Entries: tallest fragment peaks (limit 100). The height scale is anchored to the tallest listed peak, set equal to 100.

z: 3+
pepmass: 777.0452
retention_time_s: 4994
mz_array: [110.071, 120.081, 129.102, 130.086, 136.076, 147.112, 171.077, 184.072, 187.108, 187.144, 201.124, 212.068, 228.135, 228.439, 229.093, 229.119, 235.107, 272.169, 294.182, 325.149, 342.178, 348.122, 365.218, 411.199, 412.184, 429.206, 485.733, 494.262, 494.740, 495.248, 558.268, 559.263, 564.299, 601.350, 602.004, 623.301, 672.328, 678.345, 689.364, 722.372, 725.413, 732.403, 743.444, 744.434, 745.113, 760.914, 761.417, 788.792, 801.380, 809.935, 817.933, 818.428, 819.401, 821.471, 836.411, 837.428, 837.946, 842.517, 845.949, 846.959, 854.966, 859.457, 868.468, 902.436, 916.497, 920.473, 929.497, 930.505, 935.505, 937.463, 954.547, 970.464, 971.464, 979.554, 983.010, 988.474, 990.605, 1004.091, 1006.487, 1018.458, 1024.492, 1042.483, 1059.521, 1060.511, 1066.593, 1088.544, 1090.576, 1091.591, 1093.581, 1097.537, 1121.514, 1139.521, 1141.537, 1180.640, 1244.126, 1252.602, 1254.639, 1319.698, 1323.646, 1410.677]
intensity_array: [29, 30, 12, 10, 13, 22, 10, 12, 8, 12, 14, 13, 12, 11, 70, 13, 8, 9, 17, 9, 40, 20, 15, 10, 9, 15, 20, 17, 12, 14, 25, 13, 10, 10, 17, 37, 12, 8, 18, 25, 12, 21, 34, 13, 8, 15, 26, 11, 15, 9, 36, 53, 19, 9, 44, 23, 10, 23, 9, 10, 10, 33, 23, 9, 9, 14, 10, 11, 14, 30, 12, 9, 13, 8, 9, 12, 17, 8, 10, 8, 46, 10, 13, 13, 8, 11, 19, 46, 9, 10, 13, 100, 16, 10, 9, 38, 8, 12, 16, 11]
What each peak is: 147.112 y1; 294.182 y2; 365.218 y3; 494.262 y4; 623.301 y5; 722.372 y6; 836.411 y7; 937.463 y8; 1024.492 y9; 1139.521 y10; 1252.602 y11; 1323.646 y12; 1410.677 y13; 229.093 b2; 342.178 b3; 429.206 b4; 689.364 b6; 1006.487 b9; 129.102 y1-H2O; 130.086 y1-NH3; 1121.514 y10-H2O; 212.068 b2-NH3; 325.149 b3-NH3; 411.199 b4-H2O; 412.184 b4-NH3; 558.268 b5-H2O; 672.328 b6-NH3; 801.380 b7-NH3; 902.436 b8-NH3; 988.474 b9-H2O; 1059.521 b10-H2O; 201.124 int LS; 228.135 int NL; 229.119 int LD; 235.107 int SF; 120.081 imm F
Proposed peptides:
* NNLSFIETSALDSTNVEEAFK | 99%
Precursor error: +0.7 ppm
Intensity explained: 46%
Cleavages seen: 17 of 20
Neutral mass: 2328.114 Da
Stretches of unproven order: F5-I6, E7-T8

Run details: The sample derives from Rattus norvegicus. Conditions of this sample: material: decellularized polycaprolactone fiber reinforced biotube. The sample was digested using trypsin. Instrument used: Orbitrap Fusion. Fragmentation used: HCD.